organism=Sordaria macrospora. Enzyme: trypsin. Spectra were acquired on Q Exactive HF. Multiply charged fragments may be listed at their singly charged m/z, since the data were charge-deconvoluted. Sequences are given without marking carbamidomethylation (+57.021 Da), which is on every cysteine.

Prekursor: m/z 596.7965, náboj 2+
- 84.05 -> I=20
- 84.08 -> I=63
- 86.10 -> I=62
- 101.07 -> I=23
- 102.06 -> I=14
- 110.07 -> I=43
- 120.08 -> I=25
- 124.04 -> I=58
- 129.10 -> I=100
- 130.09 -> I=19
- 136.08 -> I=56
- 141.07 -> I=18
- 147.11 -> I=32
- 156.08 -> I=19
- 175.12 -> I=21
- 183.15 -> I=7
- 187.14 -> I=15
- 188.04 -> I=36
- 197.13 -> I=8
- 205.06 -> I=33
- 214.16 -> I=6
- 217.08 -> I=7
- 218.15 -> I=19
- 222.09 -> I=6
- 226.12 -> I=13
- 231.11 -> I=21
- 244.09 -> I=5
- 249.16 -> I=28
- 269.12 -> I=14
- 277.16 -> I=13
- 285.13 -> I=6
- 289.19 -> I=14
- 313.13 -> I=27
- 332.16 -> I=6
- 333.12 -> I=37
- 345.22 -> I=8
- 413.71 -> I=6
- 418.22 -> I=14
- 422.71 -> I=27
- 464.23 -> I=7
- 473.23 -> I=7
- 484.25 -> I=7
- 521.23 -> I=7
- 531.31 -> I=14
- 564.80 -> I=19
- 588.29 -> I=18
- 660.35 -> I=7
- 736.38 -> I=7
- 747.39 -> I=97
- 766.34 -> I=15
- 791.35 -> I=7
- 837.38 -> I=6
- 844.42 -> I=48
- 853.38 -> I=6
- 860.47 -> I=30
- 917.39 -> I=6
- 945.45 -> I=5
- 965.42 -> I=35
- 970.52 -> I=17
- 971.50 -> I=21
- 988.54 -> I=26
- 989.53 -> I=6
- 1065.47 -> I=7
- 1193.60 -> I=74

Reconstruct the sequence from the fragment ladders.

Precursor record: m/z 596.7965 | charge 2+ | neutral mass 1191.578 Da.

y ions, from the C-terminus, starting at water plus a proton (19.018):
y1 147.11: +128.09 = K
y2 218.15: +71.04 = A
y3 289.19: +71.04 = A
y4 418.22: +129.03 = E
y5 531.31: +113.09 = L/I
y6 660.35: +129.04 = E
y7 747.39: +87.04 = S
y8 860.47: +113.08 = L/I
y9 988.54: +128.07 = Q
The whole peptide (MH+) lies 204.05 above the last y ion, matching a mass that would fit G + M(+15.99)

Stepping through the b ions from the N-terminus, beginning from a proton (1.007):
b2 205.06: +204.05 = a mass that would fit G + M(+15.99)
b3 333.12: +128.06 = Q

What the steps support is [gap 204.05]QLSELEAAK; they leave the rest open. Mass does not tell L from I, so L stands for either.

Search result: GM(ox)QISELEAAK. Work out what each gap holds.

Gap 204.05 -> GM(ox) (204.057)
Peptide mass: 1191.581 Da (calculated).

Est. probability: 0.99
Peaks accounted for: immonium E-H2O = 84.05 | immonium K-NH3 = 84.08 | immonium L/I = 86.10 | immonium Q = 101.07 | immonium E = 102.06 | y1-H2O = 129.10 | y1-NH3 = 130.09 | b2-CH4SO = 141.07 | y1 = 147.11 | b2 = 205.06 | y2 = 218.15 | b3-CH4SO = 269.12 | y3 = 289.19 | b3 = 333.12 | y4 = 418.22 | y5 = 531.31 | parent-CH4SO++ = 564.80 | parent-NH3++ = 588.29 | y6 = 660.35 | y7 = 747.39 | y8 = 860.47 | y9-H2O = 970.52 | y9-NH3 = 971.50 | y9 = 988.54